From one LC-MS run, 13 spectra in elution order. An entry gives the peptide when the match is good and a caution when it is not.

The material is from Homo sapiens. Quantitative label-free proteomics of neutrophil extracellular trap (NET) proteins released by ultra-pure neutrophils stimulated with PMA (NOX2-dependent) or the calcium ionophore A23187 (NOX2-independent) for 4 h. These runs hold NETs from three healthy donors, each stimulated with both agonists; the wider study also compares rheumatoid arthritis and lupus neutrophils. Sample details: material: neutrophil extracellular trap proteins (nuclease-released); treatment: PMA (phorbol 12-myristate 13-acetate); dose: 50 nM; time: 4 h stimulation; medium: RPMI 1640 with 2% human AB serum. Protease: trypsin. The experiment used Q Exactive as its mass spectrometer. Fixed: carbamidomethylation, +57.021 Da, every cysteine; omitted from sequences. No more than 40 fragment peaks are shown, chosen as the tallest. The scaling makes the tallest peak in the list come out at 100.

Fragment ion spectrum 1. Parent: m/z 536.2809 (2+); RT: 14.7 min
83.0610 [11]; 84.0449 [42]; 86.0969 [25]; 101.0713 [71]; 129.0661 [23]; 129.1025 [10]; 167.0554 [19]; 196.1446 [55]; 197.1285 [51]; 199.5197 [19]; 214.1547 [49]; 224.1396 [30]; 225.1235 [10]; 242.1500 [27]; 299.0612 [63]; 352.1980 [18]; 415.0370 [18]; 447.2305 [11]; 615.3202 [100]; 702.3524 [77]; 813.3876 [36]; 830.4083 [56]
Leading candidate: QIQSPAGQSR (90%)
Modifications: none
Molecular formula: C43H74N16O16
Precursor neutral mass: 1070.547 Da
Annotation: y4 at 447.2305; y6 at 615.3202; y7 at 702.3524; y8 at 830.4083; b2 at 242.1500; y8-NH3 at 813.3876; b2-H2O at 224.1396; b2-NH3 at 225.1235; b3-H2O at 352.1980; a1 at 101.0713; a2 at 214.1547; internal AG at 129.0661; imm Q-NH3 at 84.0449; imm L/I at 86.0969

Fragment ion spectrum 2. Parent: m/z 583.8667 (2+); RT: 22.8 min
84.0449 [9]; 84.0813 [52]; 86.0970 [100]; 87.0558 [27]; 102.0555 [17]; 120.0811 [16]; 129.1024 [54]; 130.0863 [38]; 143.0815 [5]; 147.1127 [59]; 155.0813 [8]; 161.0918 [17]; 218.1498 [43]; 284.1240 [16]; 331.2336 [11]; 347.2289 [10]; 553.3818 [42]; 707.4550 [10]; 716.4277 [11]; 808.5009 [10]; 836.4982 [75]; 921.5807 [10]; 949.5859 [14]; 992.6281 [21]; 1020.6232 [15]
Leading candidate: no peptide assigned
Precursor neutral mass: 1165.719 Da

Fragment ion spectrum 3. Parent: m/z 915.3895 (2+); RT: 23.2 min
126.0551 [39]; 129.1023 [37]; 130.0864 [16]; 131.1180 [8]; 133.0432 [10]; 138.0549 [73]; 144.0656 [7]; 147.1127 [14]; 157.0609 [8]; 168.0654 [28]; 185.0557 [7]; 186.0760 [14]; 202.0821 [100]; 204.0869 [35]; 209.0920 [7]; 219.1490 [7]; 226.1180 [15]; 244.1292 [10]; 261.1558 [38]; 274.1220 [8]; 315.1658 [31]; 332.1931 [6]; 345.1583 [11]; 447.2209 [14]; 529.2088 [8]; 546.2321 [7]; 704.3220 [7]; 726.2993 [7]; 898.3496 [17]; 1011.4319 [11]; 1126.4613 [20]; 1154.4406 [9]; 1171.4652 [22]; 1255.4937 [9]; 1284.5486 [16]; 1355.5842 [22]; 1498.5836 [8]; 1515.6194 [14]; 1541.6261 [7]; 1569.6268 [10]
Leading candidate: SNLCALCIGDEQGENK + a sodium ion in place of a proton (+21.982 Da) (site open) (90%)
Precursor neutral mass: 1828.764 Da
Annotation: y1 at 147.1127; y2 at 261.1558; y4 at 447.2209; y6 at 704.3220; y8 at 898.3496; y9 at 1011.4319; y10 at 1171.4652; y11 at 1284.5486; y12 at 1355.5842; y13 at 1515.6194; b2 at 202.0821; b3 at 315.1658; b5 at 546.2321; b10 at 1126.4613; b11 at 1255.4937; b14 at 1569.6268; y1-H2O at 129.1023; y1-NH3 at 130.0864; y2-NH3 at 244.1292; y10-NH3 at 1154.4406; y13-NH3 at 1498.5836; b2-NH3 at 185.0557; b5-NH3 at 529.2088; a14 at 1541.6261; internal LC at 274.1220; internal LCA at 345.1583; imm C(cam) at 133.0432

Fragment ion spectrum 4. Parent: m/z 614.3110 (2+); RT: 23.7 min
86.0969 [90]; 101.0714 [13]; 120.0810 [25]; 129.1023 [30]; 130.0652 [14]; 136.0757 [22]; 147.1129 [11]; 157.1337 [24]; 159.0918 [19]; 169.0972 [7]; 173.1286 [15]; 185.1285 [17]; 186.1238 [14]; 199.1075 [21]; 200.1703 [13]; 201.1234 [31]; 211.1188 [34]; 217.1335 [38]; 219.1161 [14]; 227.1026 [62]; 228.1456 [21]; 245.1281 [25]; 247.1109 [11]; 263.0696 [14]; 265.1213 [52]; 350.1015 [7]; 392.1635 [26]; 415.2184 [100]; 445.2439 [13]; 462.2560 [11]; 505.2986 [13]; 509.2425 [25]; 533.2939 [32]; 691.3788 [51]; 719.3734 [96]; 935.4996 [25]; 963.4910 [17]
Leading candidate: ARPHAWPFM[Oxidation]V (99%)
Modifications: oxidation on M9
Molecular formula: C58H82N16O12S
Precursor neutral mass: 1226.607 Da
Annotation: y2 at 265.1213; y4 at 509.2425; b2 at 228.1456; b4 at 462.2560; b5 at 533.2939; b6 at 719.3734; b8 at 963.4910; y2-CH4SO at 201.1234; y2-H2O at 247.1109; y4-CH4SO at 445.2439; b2-NH3 at 211.1188; a5 at 505.2986; a6 at 691.3788; a8 at 935.4996; internal PFM[Oxidation] at 392.1635; imm F at 120.0810; imm W at 159.0918

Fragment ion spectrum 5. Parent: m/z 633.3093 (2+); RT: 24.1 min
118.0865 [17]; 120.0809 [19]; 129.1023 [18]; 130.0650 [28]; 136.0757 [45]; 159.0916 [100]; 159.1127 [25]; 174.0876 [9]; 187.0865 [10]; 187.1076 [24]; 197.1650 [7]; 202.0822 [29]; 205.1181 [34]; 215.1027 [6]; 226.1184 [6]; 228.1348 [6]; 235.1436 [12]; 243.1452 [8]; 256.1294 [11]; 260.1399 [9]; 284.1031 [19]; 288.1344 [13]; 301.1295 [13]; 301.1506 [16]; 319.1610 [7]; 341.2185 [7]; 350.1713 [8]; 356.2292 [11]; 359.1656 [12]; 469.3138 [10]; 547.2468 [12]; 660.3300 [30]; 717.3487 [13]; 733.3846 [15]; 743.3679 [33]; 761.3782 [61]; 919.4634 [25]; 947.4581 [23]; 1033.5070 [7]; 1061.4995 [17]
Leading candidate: RSDTSLTWNSV (99%)
Modifications: none
Molecular formula: C53H84N16O20
Precursor neutral mass: 1264.604 Da
Annotation: y1 at 118.0865; y2 at 205.1181; y3 at 319.1610; b3 at 359.1656; b5 at 547.2468; b6 at 660.3300; b7 at 761.3782; b8 at 947.4581; b9 at 1061.4995; y2-H2O at 187.1076; y3-H2O at 301.1506; b7-H2O at 743.3679; a7 at 733.3846; a8 at 919.4634; a9 at 1033.5070; internal NS-CO at 174.0876; internal NS at 202.0822; internal TW-CO at 260.1399; internal TW at 288.1344; internal WN at 301.1295; imm W at 159.0916

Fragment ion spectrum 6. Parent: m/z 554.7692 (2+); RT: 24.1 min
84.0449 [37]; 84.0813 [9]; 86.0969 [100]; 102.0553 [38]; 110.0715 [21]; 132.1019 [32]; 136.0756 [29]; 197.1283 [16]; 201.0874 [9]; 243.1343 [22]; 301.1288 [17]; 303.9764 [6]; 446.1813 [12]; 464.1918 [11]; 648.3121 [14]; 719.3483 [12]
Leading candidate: HYYIAAEEI (99%)
Modifications: none
Molecular formula: C52H73N11O16
Precursor neutral mass: 1107.524 Da
Annotation: y1 at 132.1019; b2 at 301.1288; b3 at 464.1918; b5 at 648.3121; b6 at 719.3483; y2-H2O at 243.1343; b3-H2O at 446.1813; internal AE at 201.0874; imm E-H2O at 84.0449; imm L/I at 86.0969; imm E at 102.0553; imm H at 110.0715; imm Y at 136.0756

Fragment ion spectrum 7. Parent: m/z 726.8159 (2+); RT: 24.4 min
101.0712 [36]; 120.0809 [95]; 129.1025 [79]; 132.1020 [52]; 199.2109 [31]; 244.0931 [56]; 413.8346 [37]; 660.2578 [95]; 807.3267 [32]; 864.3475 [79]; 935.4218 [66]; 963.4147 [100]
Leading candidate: GDRSEDFGVNEDL (90%)
Modifications: none
Molecular formula: C59H89N17O26
Precursor neutral mass: 1451.617 Da
Annotation: y1 at 132.1020; b6 at 660.2578; b7 at 807.3267; b8 at 864.3475; b9 at 963.4147; a9 at 935.4218; internal NE at 244.0931; imm F at 120.0809

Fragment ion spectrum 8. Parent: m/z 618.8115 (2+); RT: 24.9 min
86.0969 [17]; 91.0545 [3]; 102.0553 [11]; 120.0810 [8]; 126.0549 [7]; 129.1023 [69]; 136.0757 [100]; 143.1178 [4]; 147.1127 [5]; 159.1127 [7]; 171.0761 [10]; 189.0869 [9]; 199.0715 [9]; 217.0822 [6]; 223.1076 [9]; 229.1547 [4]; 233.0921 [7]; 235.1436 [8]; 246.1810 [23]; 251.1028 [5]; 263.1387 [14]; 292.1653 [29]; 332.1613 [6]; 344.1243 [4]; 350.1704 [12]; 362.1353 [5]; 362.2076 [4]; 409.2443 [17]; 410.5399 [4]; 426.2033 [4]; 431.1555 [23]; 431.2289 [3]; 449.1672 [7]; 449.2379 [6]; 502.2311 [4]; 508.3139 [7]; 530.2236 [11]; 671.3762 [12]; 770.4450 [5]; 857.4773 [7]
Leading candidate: ESYSVYVYKV (99%)
Modifications: none
Molecular formula: C59H85N11O18
Precursor neutral mass: 1235.608 Da
Annotation: y2 at 246.1810; y3 at 409.2443; y4 at 508.3139; y5 at 671.3762; y6 at 770.4450; y7 at 857.4773; b2 at 217.0822; y2-NH3 at 229.1547; b2-H2O at 199.0715; b3-H2O at 362.1353; b4-H2O at 449.1672; a1 at 102.0553; a2 at 189.0869; internal SY-CO at 223.1076; internal SY-H2O at 233.0921; internal VY-CO at 235.1436; internal SY at 251.1028; internal VY at 263.1387; internal YK at 292.1653; internal YSV-H2O at 332.1613; internal YSV at 350.1704; internal VYV at 362.2076; internal YVY at 426.2033; internal SVYV at 449.2379; imm Y at 136.0757

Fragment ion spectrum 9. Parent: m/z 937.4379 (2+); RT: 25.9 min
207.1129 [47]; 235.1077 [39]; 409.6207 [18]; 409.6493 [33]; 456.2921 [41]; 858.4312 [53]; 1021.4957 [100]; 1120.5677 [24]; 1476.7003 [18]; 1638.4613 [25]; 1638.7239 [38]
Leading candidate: SFVDASM[Oxidation]VYGSEEPLAR (90%)
Modifications: oxidation on M7
Molecular formula: C81H124N20O29S
Precursor neutral mass: 1872.861 Da
Annotation: y4 at 456.2921; y8 at 858.4312; y9 at 1021.4957; y10 at 1120.5677; b2 at 235.1077; y14-CH4SO at 1476.7003; a2 at 207.1129

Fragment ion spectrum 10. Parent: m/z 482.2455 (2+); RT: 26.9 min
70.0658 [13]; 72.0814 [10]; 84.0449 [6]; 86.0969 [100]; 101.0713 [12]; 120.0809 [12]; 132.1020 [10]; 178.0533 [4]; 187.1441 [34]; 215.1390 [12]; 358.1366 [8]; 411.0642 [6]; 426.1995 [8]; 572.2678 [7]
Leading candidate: TIQNDIM[Oxidation]L (55%)
Precursor neutral mass: 962.476 Da
Annotation: y1 at 132.1020; b2 at 215.1390; b5 at 572.2678; a2 at 187.1441; internal QND at 358.1366; imm Q-NH3 at 84.0449; imm L/I at 86.0969; imm Q at 101.0713

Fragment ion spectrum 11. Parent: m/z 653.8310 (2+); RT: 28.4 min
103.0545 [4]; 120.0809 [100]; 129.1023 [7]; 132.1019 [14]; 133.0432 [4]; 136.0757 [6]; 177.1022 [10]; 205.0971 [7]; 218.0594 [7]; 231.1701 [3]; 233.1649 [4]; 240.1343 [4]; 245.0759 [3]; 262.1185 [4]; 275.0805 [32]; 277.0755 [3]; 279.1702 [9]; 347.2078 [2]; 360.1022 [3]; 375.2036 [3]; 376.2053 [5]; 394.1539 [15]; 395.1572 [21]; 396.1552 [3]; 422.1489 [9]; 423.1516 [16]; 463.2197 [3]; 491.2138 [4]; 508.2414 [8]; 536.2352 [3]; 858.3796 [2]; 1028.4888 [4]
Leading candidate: MM[Oxidation]IHITDVAFI (25%); M[Oxidation]MIHITDVAFI (20%); EKLQDEDLGFL (20%)
Precursor neutral mass: 1305.647 Da
Annotation (top candidate): y1 at 132.1019; y2 at 279.1702; b7 at 858.3796; b9 at 1028.4888; imm F at 120.0809

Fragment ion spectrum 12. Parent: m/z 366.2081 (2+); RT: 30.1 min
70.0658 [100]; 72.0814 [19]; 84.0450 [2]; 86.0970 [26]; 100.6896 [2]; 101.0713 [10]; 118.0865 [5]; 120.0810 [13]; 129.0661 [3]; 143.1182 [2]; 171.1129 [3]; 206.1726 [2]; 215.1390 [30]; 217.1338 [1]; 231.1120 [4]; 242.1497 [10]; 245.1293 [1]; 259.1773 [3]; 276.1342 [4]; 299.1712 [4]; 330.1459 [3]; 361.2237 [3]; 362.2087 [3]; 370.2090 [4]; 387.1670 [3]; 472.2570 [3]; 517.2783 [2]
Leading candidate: AGLQFPV (95%)
Modifications: none
Molecular formula: C35H54N8O9
Precursor neutral mass: 730.402 Da
Annotation: y1 at 118.0865; y2 at 215.1390; y3 at 362.2087; b2 at 129.0661; b3 at 242.1497; b4 at 370.2090; b5 at 517.2783; y4-H2O at 472.2570; a2 at 101.0713; internal GL-CO at 143.1182; internal GL at 171.1129; internal FP-CO at 217.1338; internal FP at 245.1293; internal QF at 276.1342; internal GLQ at 299.1712; imm P at 70.0658; imm V at 72.0814; imm Q-NH3 at 84.0450; imm L/I at 86.0970; imm F at 120.0810

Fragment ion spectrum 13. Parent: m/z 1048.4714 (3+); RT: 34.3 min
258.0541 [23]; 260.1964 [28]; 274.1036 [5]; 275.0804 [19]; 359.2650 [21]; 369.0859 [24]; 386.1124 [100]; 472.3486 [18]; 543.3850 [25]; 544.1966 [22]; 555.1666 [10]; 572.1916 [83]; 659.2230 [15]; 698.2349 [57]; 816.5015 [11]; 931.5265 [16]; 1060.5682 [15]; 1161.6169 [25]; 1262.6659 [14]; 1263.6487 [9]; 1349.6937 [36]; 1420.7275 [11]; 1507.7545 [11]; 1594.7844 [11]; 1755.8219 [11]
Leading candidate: CNQ[Ammonia-loss]WSGLSEGSVTCSSASTTEDCIALVLK (40%); CN[Ammonia-loss]QWSGLSEGSVTCSSASTTEDCIALVLK (35%)
The fragments leave the site open.
Precursor neutral mass: 3142.392 Da
Annotation (top candidate): y2 at 260.1964; y3 at 359.2650; y4 at 472.3486; y5 at 543.3850; y7 at 816.5015; y8 at 931.5265; y9 at 1060.5682; y10 at 1161.6169; y11 at 1262.6659; y12 at 1349.6937; y13 at 1420.7275; y14 at 1507.7545; y15 at 1594.7844; b2 at 275.0804; b3 at 386.1124; b4 at 572.1916; b5 at 659.2230; b2-NH3 at 258.0541; b3-NH3 at 369.0859; b4-NH3 at 555.1666; b6-H2O at 698.2349; a4 at 544.1966; internal SEG at 274.1036